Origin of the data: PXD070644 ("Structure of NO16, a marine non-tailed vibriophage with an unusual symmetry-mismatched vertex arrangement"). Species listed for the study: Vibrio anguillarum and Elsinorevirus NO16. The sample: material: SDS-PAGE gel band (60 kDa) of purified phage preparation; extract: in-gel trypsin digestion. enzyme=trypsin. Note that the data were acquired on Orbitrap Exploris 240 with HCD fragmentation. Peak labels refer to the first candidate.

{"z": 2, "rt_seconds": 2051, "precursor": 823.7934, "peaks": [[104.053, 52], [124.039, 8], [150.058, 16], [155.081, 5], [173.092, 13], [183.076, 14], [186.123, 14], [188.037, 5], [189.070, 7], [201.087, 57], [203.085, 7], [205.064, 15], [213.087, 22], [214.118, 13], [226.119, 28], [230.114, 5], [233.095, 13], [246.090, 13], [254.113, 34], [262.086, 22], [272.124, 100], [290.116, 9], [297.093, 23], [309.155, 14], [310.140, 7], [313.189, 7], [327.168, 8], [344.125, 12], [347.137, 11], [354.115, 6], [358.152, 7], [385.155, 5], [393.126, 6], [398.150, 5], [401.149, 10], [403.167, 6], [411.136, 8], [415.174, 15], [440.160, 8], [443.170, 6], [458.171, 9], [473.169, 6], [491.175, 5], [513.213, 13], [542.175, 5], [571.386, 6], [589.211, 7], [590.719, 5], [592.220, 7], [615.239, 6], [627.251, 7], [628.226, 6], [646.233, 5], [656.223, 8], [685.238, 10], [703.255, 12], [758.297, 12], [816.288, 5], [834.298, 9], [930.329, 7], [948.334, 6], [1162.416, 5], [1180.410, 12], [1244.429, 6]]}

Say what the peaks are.
150.06 y1+ +M, 297.09 y2+ +M[Oxidation], 354.12 y3+ +G, 411.14 y4+ +G, 542.18 y5+ +M, 656.22 y7+ +GG, 1244.43 y13+, 201.09 b2+ +EA, 272.12 b3+ +A, 403.17 b4+ +M, 615.24 b6+ +PD, 233.10 y2-CH4SO+, 290.12 y3-CH4SO+, 347.14 y4-CH4SO+, 393.13 y4-H2O+, 592.22 y7-CH4SO+, 183.08 b2-H2O+, 254.11 b3-H2O+, 385.16 b4-H2O+, 173.09 a2+, 189.07 int(MG), 203.09 int(AM), 205.06 int(GM[Oxidation]), 213.09 int(PD), 246.09 int(MGG), 262.09 int(GGM[Oxidation]), 344.13 int(MPD), 401.15 int(PDMG), 458.17 int(PDMGG), 589.21 int(PDMGGM), 104.05 immonium M

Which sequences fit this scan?
EAAMPDMGGMGGMGGM[Oxidation]M
Confidence: fairly confident
Also possible: EAAMPDMGGMGGMGGMM[Oxidation] (doubtful)
The fragments leave the site open.

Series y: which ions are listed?
y1, y2, y3, y4, y5, y7 and y13.

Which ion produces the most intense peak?
The signal at m/z 272.124 corresponds to b3+, namely the first 3 residues (EAA), charge 1+.